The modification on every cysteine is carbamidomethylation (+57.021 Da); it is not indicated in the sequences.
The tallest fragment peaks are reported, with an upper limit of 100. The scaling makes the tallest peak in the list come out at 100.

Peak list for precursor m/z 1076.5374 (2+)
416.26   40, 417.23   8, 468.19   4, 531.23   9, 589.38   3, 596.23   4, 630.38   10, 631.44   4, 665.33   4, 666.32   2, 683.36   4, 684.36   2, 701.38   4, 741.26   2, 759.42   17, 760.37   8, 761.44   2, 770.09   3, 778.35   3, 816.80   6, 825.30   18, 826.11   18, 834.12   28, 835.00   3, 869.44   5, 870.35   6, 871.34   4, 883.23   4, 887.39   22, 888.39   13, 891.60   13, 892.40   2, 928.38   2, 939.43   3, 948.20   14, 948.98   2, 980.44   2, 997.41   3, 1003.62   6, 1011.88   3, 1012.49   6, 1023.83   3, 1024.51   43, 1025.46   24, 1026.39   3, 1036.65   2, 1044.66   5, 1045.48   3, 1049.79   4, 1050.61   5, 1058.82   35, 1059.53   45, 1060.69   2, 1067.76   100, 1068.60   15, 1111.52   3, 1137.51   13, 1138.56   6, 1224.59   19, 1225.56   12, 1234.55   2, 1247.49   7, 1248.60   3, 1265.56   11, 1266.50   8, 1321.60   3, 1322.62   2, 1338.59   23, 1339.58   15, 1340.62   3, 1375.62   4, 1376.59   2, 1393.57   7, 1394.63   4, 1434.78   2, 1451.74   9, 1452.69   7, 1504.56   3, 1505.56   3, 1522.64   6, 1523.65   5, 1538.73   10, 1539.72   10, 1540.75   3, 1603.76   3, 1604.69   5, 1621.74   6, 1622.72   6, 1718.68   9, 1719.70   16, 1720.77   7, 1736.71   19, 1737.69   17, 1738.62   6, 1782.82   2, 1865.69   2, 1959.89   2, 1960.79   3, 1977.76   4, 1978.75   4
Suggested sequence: EQLDQSLNSLHQEVDGALR [very high]
Modifications: none | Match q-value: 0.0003 | Precursor neutral mass: 2151.060 Da
Ion assignments: y4 416.26 | y4 isotope 417.23 | b4-H2O 468.19 | y5 531.23 | b5-H2O 596.23 | y6 630.38 | y6 isotope 631.44 | b6-H2O 683.36 | b6 701.38 | y7-H2O 741.26 | y7 759.42 | y7 isotope 760.37 | y15^2 834.12 | y8-H2O 869.44 | y8-NH3 870.35 | y8-NH3 isotope 871.34 | y8 887.39 | y8 isotope 888.39 | y16^2 891.60 | b8 928.38 | y17^2 948.20 | b9-H2O 997.41 | y9 1024.51 | y9 isotope 1025.46 | p-H2O^2 1067.76 | b10-NH3 1111.52 | y10 1137.51 | y10 isotope 1138.56 | y11 1224.59 | y11 isotope 1225.56 | b11-H2O 1247.49 | b11 1265.56 | b11 isotope 1266.50 | y12-NH3 1321.60 | y12-NH3 isotope 1322.62 | y12 1338.59 | y12 isotope 1339.58 | b12-H2O 1375.62 | b12 1393.57 | b12 isotope 1394.63 | y13-NH3 1434.78 | y13 1451.74 | y13 isotope 1452.69 | b13-NH3 1505.56 | b13 1522.64 | b13 isotope 1523.65 | y14 1538.73 | y14 isotope 1539.72 | b14-H2O 1603.76 | b14-NH3 1604.69 | b14 1621.74 | b14 isotope 1622.72 | b15-H2O 1718.68 | b15-NH3 1719.70 | b15-NH3 isotope 1720.77 | b15 1736.71 | b15 isotope 1737.69 | b18-H2O 1959.89 | b18 1977.76 | b18 isotope 1978.75

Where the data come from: Instrument: Orbitrap Fusion ETD, CID. Fragment tolerance: 0.5 m/z. Sample: chemically synthesised peptides.